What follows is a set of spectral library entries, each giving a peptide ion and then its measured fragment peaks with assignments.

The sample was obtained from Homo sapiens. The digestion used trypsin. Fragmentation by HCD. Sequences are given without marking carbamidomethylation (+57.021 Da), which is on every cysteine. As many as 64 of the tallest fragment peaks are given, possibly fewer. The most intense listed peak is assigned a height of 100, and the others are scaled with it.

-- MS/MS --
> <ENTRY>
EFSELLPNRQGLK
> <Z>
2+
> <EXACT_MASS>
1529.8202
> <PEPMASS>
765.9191
idx	mass	Height	ion
1	100.554	2
2	101.071	2	imm(Q)
3	102.054	5	a1+
4	111.721	2
5	115.715	1
6	116.161	2
7	120.081	5	imm(F)
8	129.102	4	y1-H2O+
9	130.086	6	y1-NH3+
10	147.112	15	y1+
11	172.045	2
12	199.070	9	int SE-H2O
13	217.081	8	int SE
14	227.175	3	int LL
15	228.136	2
16	231.113	5
17	249.123	23	a2+
18	259.106	5	b2-H2O+
19	260.196	4	y2+
20	277.116	9	b2+
21	279.063	2
22	317.216	2	y3+
23	328.131	3
24	330.164	10	int SEL
25	341.316	2
26	346.138	7	b3-H2O+
27	362.162	2
28	364.152	6	b3+
29	387.166	3
30	389.628	2
31	439.292	2
32	457.175	4
33	475.178	12	b4-H2O+
34	477.236	3	int FSEL
35	493.191	13	b4+
36	578.277	7	a5+
37	588.261	9	b5-H2O+
38	589.277	2
39	596.556	2
40	606.280	11	b5+
41	666.370	4	int PNRQGL
42	684.373	2
43	715.421	4	y6+
44	794.479	3
45	795.451	8	y7-NH3+
46	797.463	3
47	812.470	100	y7+
48	878.543	2
49	907.753	2
50	908.543	4	y8-NH3+
51	925.555	31	y8+
52	926.547	8
53	1036.529	2
54	1038.636	20	y9+
55	1143.656	2
56	1167.675	9	y10+
57	1211.529	2
58	1254.713	16	y11+
59	1271.654	3	b11+
60	1356.738	3
61	1384.730	6	b12+
62	1385.709	3
63	1430.259	2
64	1483.657	2
Estimated confidence: 0.99

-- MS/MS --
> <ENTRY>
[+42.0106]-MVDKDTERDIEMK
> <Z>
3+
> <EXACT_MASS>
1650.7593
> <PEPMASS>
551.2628
idx	mass	Height	ion
1	129.103	63	y1-H2O+
2	130.087	26	y1-NH3+
3	146.064	54	a1+
4	147.113	44	y1+
5	174.059	28	b1+
6	187.108	6	int VD-CO
7	215.104	9	int VD
8	226.119	10
9	244.130	11	int DK
10	260.142	7	y2-H2O+
11	273.127	12	b2+
12	278.154	85	y2+
13	359.158	6	int DKD
14	389.189	8	y3-H2O+
15	422.213	5	y10+++
16	458.227	7	int VDKD
17	460.553	7	y11+++
18	493.578	41	y12+++
19	502.227	4	int DTER
20	511.255	28	y8++
21	520.282	14	y4+
22	545.258	5	precursor-H2O+++
23	545.593	6	precursor-NH3+++
24	566.752	20	b9++
25	568.769	22	y9++
26	587.296	5
27	592.284	6
28	601.292	18
29	609.297	9
30	617.269	9
31	623.297	6	b10++
32	623.798	7	b10++ 13C
33	631.277	12	b5+
34	632.817	53	y10++
35	666.812	5
36	673.819	9
37	678.809	5	b11-H2O++
38	681.319	5	y11-H2O++
39	681.821	8	y11-NH3++
40	687.816	35	b11++
41	690.329	100	y11++
42	716.351	4
43	730.860	8	y12-H2O++
44	731.353	12	y12-NH3++
45	739.863	77	y12++
46	744.354	13
47	753.336	5	b12++
48	762.843	5
49	859.381	14
50	875.389	5
51	959.453	8
52	973.464	7
53	987.477	16
54	990.421	5
55	1008.439	4
56	1021.503	10	y8+
57	1072.526	4
58	1102.503	31
59	1118.517	6	y9-H2O+
60	1119.509	7	y9-NH3+
61	1136.528	11	y9+
62	1201.568	17
63	1233.540	8
64	1332.621	6
Estimated confidence: 0.99

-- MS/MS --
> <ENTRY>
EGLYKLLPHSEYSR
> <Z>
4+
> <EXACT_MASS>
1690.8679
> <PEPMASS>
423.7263
idx	mass	Height	ion
1	110.072	8	imm(H)
2	120.081	2
3	129.103	26
4	136.076	29	imm(Y)
5	143.118	2
6	157.134	14
7	166.062	7
8	169.062	3	b2-H2O+
9	175.120	5	y1+
10	185.129	7
11	187.145	2
12	197.165	2
13	199.181	4
14	207.126	4	int PH-CO
15	235.120	26	int PH
16	249.160	2
17	254.150	3
18	262.152	4	y2+
19	292.166	7	int YK
20	347.169	4
21	380.673	9	y6-H2O++
22	387.744	2
23	389.679	34	y6++
24	394.671	15
25	399.214	2
26	404.886	9
27	405.215	6
28	410.560	8	y10+++
29	417.215	5
30	419.269	2
31	429.200	22	y7-H2O++
32	438.205	100	y7++
33	445.210	6	b4-H2O+
34	458.913	2
35	464.915	12	y11+++
36	465.250	14	y11+++ 13C
37	494.748	10	y8++
38	502.610	3	y12+++
39	502.944	3	y12+++ 13C
40	515.209	2
41	515.542	2
42	515.614	2
43	521.618	6	y13+++
44	521.952	9	y13+++ 13C
45	524.874	2
46	530.548	2
47	530.877	3
48	531.352	3
49	532.356	4
50	551.290	8	y9++
51	554.259	5	y4+
52	573.305	13	b5-H2O+
53	615.337	4	y10++
54	623.284	4	y5-H2O+
55	641.291	46	y5+
56	643.377	2
57	658.395	3
58	660.395	9
59	661.398	26
60	668.379	15
61	686.390	40	b6-H2O+
62	774.484	2
63	778.351	8	y6+
64	875.404	7	y7+
Estimated confidence: 0.99